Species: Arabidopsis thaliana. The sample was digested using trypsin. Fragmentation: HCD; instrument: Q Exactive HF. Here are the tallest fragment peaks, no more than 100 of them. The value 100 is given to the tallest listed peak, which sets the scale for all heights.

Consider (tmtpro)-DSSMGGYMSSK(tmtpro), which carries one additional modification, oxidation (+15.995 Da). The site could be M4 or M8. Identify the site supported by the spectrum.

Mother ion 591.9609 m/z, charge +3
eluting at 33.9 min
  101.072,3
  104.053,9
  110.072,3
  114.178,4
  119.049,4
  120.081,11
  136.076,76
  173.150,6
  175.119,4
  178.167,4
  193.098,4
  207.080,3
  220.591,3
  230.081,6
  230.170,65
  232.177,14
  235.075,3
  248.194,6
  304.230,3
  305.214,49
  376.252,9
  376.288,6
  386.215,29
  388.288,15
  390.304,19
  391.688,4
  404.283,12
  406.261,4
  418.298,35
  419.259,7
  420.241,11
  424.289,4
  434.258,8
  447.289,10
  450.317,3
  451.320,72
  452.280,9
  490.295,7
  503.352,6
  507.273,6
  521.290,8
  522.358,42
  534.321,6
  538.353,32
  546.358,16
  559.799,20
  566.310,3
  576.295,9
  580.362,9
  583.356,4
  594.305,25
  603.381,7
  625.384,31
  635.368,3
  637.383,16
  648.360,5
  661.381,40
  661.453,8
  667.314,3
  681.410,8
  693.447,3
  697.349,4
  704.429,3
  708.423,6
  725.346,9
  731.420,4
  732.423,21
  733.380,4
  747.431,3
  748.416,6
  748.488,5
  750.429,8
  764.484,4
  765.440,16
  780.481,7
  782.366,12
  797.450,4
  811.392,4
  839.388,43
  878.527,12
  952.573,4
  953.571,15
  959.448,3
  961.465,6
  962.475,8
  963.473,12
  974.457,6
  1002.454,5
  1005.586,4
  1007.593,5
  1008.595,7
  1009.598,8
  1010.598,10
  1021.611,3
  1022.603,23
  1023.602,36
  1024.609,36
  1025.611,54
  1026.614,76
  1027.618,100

The modified residue is M8: (tmtpro)-DSSMGGYM(ox)SSK(tmtpro). What is seen for b4 at 725.346, b5 at 782.366 and b6 at 839.388 fits M8 and does not fit M4.

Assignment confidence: very strong, 99%
Annotation: 104.053 = M immonium, 136.076 = Y immonium, 305.214 = intact tag, 420.241 = b1, 451.320 = y1, 507.273 = b2, 538.353 = y2, 566.310 = a3, 576.295 = b3-18, 594.305 = b3, 625.384 = y3, 697.349 = a4, 708.423 = y4-64, 725.346 = b4, 782.366 = b5, 811.392 = a6, 839.388 = b6, 974.457 = a7, 1002.454 = b7